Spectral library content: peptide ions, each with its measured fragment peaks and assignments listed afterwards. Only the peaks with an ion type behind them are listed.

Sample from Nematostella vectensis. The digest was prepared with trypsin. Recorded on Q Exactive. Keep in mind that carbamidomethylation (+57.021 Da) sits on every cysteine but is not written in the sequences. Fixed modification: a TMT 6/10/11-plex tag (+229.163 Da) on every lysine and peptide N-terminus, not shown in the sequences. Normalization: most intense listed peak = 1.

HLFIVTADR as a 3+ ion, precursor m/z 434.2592
110.071=0.29 <imm. H>,112.087=0.06 <imm. R-NH3>,120.081=1.00 <imm. F>,145.097=0.02 <int TA-CO>,158.092=0.11 <y1-NH3>,173.091=0.03 <int TA>,173.128=0.03 <int VT-CO>,175.118=0.62 <y1>
183.112=0.03 <int VT-H2O>,201.123=0.02 <int VT>,230.169=0.25 <intact tag>,233.164=0.09 <int LF-CO>,261.159=0.03 <int LF>,273.118=0.12 <y2-NH3>,288.118=0.04 <int TAD>,290.145=0.03 <y2>
339.233=0.10 <a1>,344.155=0.05 <y3-NH3>,361.182=0.11 <y3>,367.228=0.75 <b1>,445.202=0.05 <y4-NH3>,452.317=0.06 <a2>,462.229=0.47 <y4>,480.311=0.76 <b2>
543.285=0.03 <y5-H2O>,561.297=0.46 <y5>,599.384=0.31 <a3>,627.379=0.50 <b3>,674.381=0.18 <y6>,712.469=0.03 <a4>,740.462=0.07 <b4>,821.448=0.03 <y7>
Match confidence: near certain, 99%

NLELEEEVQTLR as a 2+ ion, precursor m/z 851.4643
101.071=0.11 <imm. Q>,102.055=0.11 <imm. E>,112.087=0.05 <imm. R-NH3>,158.092=0.10 <y1-NH3>,175.118=0.58 <y1>,187.144=0.06 <int TL-CO>,212.102=0.05 <int QT-H2O>,215.138=0.08 <int TL>
230.113=0.06 <int QT>,230.169=1.00 <intact tag>,259.092=0.08 <int EE>,271.176=0.08 <y2-NH3>,288.203=0.07 <y2>,316.217=0.11 <a1>,344.212=0.57 <b1>,372.223=0.07 <y3-NH3>
389.249=0.04 <y3>,429.301=0.14 <a2>,457.296=0.19 <b2>,558.343=0.08 <a3>,586.338=0.39 <b3>,699.422=0.20 <b4>,745.419=0.16 <y6>,828.464=0.25 <b5>
874.461=0.17 <y7>,957.507=0.24 <b6>,1003.503=0.16 <y8>,1058.550=0.05 <a7>,1086.549=0.40 <b7>,1116.586=0.27 <y9>,1185.615=0.20 <b8>,1227.608=0.06 <y10-H2O>
1245.627=0.22 <y10>,1313.679=0.08 <b9>,1358.714=0.21 <y11>,1396.705=0.05 <b10-H2O>
Match confidence: near certain, 99%

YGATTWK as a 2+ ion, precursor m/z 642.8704
136.075=0.09 <imm. Y>,230.169=1.00 <intact tag>,365.237=0.10 <a1>,376.274=0.34 <y1>,393.233=0.13 <b1>,450.254=0.11 <b2>,493.295=0.05 <a3>,521.290=0.11 <b3>
562.353=0.15 <y2>,594.341=0.03 <a4>,622.337=0.12 <b4>,633.861=0.06 <precursor-H2O^2>,663.400=0.10 <y3>,705.371=0.04 <b5-H2O>,723.384=0.12 <b5>,764.448=0.11 <y4>
835.485=0.05 <y5>,881.467=0.04 <a6>,892.504=0.21 <y6>,909.460=0.05 <b6>
Match confidence: near certain, 99%